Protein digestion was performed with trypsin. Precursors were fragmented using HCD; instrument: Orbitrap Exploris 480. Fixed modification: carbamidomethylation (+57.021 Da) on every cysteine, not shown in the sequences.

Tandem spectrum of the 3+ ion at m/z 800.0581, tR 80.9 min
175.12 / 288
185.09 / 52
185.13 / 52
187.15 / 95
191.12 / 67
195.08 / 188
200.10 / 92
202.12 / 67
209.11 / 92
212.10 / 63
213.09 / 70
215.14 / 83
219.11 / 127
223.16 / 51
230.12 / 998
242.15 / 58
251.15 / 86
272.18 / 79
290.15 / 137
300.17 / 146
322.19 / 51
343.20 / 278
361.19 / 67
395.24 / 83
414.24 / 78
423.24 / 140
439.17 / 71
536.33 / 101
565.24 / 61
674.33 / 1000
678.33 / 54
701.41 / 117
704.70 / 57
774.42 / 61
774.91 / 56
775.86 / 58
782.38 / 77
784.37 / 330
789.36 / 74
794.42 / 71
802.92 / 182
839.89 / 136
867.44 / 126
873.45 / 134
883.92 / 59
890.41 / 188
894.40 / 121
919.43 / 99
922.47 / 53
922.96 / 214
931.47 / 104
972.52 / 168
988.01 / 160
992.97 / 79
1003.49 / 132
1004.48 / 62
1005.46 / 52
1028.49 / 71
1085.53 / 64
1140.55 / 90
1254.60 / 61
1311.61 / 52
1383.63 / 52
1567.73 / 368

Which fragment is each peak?
y5 at 674.33, b2 at 230.12, y13 at 1567.73, y13^2+ at 784.37, y1 at 175.12, b3 at 343.20, y7 at 890.41, AFA internal at 290.15, y14-NH3^2+ at 839.89, y8 at 1003.49, AF internal at 219.11, y16^2+ at 919.43, IT-CO internal at 187.15, AQ internal at 200.10, y9 at 1140.55, HI internal at 251.15, IT internal at 215.14, y17^2+ at 992.97, b4 at 414.24, y6 at 789.36, y18^2+ at 1028.49, b2-NH3 at 213.09, a2 at 202.12, AFAA internal at 361.19, AF-CO internal at 191.12, b2-H2O at 212.10, PSENH internal at 565.24, y10 at 1254.60, y15^2+ at 883.92, y13-NH3^2+ at 775.86, QL internal at 242.15, PSENHI internal at 678.33, LA internal at 185.13, PS internal at 185.09, HI-CO internal at 223.16

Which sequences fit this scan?
TQLAFAAQPSENHITDPCLER
ID confidence: very strong, 99%

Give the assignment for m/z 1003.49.
Peak m/z 1003.49 -> y8: the last 8 residues (ITDPCLER), charge 1+.